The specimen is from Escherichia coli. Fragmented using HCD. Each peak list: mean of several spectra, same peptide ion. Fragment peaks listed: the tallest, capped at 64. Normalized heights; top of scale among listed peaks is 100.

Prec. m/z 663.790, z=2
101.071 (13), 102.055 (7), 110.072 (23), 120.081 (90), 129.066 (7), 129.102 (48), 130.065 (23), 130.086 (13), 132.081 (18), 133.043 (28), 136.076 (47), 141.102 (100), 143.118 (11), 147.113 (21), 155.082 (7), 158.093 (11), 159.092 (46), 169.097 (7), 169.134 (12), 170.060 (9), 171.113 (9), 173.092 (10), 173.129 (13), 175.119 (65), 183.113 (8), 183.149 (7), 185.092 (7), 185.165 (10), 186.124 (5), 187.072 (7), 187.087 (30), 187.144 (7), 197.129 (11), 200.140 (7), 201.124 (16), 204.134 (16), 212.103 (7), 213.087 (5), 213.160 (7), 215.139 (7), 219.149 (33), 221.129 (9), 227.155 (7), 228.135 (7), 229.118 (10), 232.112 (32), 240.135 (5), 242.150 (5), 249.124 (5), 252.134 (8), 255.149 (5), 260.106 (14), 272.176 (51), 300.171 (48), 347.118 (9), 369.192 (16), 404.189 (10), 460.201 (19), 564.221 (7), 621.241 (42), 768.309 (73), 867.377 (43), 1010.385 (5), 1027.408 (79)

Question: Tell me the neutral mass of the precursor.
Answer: From (m/z − 1.00728) × 2 we get 1325.565 Da.

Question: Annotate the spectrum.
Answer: 175.119 (y1); 404.189 (y4); 564.221 (y5); 621.241 (y6); 768.309 (y7); 867.377 (y8); 1027.408 (y9); 300.171 (b2); 460.201 (b3); 158.093 (y1-NH3); 1010.385 (y9-NH3); 272.176 (a2); 232.112 (int. C[+57.0215]V-CO); 260.106 (int. C[+57.0215]V); 347.118 (int. WC[+57.0215]); 120.081 (immonium F); 133.043 (immonium C(cam)); 159.092 (immonium W)

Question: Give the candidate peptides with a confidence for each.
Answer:
#1 LWC[+57.0215]VFGC[+57.0215]GGDR, probability 99%

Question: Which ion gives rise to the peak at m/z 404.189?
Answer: It is y4 at m/z 404.189: the last 4 residues (GGDR), charge 1+.

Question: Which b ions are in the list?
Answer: b2 and b3.